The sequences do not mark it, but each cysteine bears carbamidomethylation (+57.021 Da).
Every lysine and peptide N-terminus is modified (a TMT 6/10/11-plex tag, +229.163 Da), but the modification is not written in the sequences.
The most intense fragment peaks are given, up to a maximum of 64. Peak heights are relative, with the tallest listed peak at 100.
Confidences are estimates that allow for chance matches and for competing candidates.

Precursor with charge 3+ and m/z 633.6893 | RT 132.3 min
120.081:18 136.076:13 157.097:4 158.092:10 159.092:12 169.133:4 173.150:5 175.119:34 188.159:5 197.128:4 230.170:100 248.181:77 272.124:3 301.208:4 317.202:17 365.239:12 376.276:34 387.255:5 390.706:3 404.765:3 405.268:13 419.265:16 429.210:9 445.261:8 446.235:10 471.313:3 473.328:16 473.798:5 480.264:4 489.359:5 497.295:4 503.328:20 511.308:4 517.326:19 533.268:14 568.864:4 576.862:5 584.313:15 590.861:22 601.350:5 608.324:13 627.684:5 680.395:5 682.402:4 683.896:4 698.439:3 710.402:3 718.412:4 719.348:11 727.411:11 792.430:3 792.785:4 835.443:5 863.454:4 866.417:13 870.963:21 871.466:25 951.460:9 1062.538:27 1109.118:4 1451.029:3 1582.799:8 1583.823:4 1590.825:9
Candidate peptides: {"SYKPVFWSPSSR": "very strong"}
PTMs: only the fixed ones
Chemical formula: C84[13C]8H137N19[15N]2O22
Calculated mass: 1898.0456 Da
Mass error: +0.2 ppm
Share of listed intensity explained: 49%
Bonds covered: 8 of 11
Source protein: Isoleucine--tRNA ligase, mitochondrial (IARS2, Q9NSE4)
Taxon: Homo sapiens
Stretches of unproven order: P4-V5, P9-S11
Annotation: 120.081 imm F | 136.076 imm Y | 158.092 y(1)-NH3 | 159.092 imm W | 175.119 y(1) | 230.170 whole tag | 272.124 int(SPS) | 317.202 b(1) | 419.265 b(3) 2+ | 429.210 y(4)-NH3 | 446.235 y(4) | 480.264 b(2) | 517.326 b(5) 2+ | 533.268 y(5) | 590.861 b(6) 2+ | 627.684 precursor-H2O 3+ | 683.896 b(7) 2+ | 710.402 y(10) 2+ | 718.412 b(8)-H2O 2+ | 719.348 y(6) | 727.411 b(8) 2+ | 866.417 y(7) | 1062.538 y(9)

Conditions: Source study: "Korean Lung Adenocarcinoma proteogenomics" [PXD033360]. organism=Homo sapiens. Sample conditions: material: lung tissue; clinical group: never-smoker lung adenocarcinoma without EGFR or ALK alteration; extract: tryptic peptides, high-pH reversed-phase fraction, global proteome; fraction: 3. The sample was digested using trypsin. Data were collected with HCD fragmentation on Q Exactive.